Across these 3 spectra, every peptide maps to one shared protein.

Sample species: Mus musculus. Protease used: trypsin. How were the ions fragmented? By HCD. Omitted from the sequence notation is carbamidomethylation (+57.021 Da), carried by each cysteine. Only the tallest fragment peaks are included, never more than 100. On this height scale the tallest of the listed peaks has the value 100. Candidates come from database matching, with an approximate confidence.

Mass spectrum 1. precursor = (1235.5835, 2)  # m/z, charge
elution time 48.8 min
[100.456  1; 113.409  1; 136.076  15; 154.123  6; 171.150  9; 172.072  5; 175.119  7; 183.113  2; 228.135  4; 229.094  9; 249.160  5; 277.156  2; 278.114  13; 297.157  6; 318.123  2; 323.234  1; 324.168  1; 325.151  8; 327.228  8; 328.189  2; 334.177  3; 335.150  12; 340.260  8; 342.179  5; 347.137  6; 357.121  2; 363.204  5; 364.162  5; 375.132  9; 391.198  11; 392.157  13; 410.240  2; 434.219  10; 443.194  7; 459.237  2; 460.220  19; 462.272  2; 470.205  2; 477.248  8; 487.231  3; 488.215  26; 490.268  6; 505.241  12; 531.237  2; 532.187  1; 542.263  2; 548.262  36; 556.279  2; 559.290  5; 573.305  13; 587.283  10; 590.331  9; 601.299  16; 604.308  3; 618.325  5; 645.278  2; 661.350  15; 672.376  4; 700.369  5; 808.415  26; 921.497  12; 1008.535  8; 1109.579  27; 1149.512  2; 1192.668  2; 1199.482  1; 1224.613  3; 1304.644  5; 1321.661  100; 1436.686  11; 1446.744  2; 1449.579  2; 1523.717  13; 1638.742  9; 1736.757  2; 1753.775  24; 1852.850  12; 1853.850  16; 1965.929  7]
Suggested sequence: LNGGYLVDDSDPDTSLFINVCR (prob. 95%)
Ions assigned: 136.076 immonium Y, 172.072 int NG, 175.119 y1, 228.135 b2, 229.094 int NGG, 249.160 int YL-CO, 277.156 int YL, 278.114 int GGY, 318.123 y2-NH3, 324.168 b4-H2O, 325.151 b4-NH3, 328.189 int LVD, 334.177 int GYL, 335.150 y2, 342.179 b4, 391.198 int GGYL, 392.157 int NGGY, 434.219 y3, 477.248 a5, 487.231 b5-H2O, 488.215 b5-NH3, 505.241 b5, 531.237 y4-NH3, 548.262 y4, 590.331 a6, 601.299 b6-NH3, 618.325 b6, 661.350 y5, 700.369 b7-NH3, 808.415 y6, 921.497 y7, 1008.535 y8, 1109.579 y9, 1149.512 b11, 1224.613 y10, 1304.644 y11-NH3, 1321.661 y11, 1436.686 y12, 1523.717 y13, 1638.742 y14, 1736.757 y15-NH3, 1753.775 y15, 1852.850 y16, 1853.850 y16 isotope, 1965.929 y17

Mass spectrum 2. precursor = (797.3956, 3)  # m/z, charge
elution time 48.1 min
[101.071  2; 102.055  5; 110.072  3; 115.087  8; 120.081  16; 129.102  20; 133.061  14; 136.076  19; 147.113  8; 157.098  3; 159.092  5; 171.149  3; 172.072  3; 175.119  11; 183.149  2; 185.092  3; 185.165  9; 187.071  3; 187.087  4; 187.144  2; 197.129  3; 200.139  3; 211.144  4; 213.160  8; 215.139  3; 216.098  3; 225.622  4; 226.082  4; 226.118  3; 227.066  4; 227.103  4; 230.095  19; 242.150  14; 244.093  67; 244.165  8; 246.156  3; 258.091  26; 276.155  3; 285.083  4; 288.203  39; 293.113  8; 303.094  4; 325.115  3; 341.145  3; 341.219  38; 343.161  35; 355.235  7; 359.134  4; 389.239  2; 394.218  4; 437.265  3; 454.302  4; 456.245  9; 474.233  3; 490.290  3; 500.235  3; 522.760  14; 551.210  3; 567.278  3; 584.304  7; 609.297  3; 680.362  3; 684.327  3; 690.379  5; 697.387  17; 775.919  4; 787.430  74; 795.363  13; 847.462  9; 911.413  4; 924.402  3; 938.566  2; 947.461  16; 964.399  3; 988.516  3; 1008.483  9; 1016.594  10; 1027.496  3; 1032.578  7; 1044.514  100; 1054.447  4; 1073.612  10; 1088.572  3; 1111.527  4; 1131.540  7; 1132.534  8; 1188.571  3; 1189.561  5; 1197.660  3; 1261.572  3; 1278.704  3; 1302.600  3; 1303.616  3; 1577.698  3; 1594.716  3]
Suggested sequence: DQVLQLVYENGSPCPSLSDLR (prob. 99%)
Ions assigned: 101.071 immonium Q, 102.055 immonium E, 136.076 immonium Y, 157.098 int SP-CO, 172.072 int NG, 175.119 y1, 185.092 int SP, 185.165 int VL-CO, 213.160 int VL, 216.098 a2, 226.082 b2-H2O, 227.066 b2-NH3, 230.095 int PC-CO, 242.150 int LQ, 244.093 b2, 258.091 int PC, 288.203 y2, 293.113 int YE, 341.219 int QVL, 343.161 b3, 355.235 int LQL, 394.218 y7++, 454.302 int VLQL, 456.245 b4, 474.233 y8++, 500.235 int PSLSD, 522.760 y9++, 567.278 b5-NH3, 584.304 b5, 680.362 b6-NH3, 690.379 y6, 697.387 b6, 787.430 y7, 947.461 y8, 1027.496 y9-NH3, 1044.514 y9, 1131.540 y10, 1132.534 y10 isotope, 1188.571 y11, 1302.600 y12, 1577.698 y14-NH3, 1594.716 y14

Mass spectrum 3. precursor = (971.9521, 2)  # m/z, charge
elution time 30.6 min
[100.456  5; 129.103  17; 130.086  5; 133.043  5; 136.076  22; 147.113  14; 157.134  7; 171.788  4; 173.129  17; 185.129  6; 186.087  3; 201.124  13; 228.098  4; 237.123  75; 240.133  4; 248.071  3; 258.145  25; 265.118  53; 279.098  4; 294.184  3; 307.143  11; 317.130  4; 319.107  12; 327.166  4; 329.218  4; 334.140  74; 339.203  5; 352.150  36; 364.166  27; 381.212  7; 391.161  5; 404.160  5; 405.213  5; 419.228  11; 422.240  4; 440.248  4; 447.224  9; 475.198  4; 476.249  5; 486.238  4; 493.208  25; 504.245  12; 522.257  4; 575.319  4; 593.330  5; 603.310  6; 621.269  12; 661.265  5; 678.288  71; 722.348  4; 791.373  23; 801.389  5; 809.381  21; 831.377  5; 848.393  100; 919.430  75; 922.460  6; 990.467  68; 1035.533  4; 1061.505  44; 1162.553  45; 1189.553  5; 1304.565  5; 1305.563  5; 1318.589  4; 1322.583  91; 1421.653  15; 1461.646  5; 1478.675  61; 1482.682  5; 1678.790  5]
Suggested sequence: TYSIGVCTAAAGLGQEGCK (prob. 99%)
Ions assigned: 129.103 y1-H2O, 130.086 y1-NH3, 133.043 immonium C(cam), 136.076 immonium Y, 147.113 y1, 173.129 int SI-CO, 186.087 int GQ, 201.124 int SI, 237.123 a2, 240.133 int SIG-H2O, 258.145 int SIG, 265.118 b2, 307.143 y2, 317.130 int GVC, 334.140 b3-H2O, 352.150 b3, 364.166 y3, 404.160 int CTAA, 447.224 b4-H2O, 475.198 y4-H2O, 493.208 y4, 504.245 b5-H2O, 522.257 b5, 603.310 b6-H2O, 621.269 y5, 661.265 y6-NH3, 678.288 y6, 791.373 y7, 848.393 y8, 919.430 y9, 990.467 y10, 1061.505 y11, 1162.553 y12, 1304.565 y13-H2O, 1305.563 y13-NH3, 1322.583 y13, 1421.653 y14, 1461.646 y15-NH3, 1478.675 y15, 1678.790 y17

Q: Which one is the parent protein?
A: Cation-independent mannose-6-phosphate receptor (Igf2r, Q07113).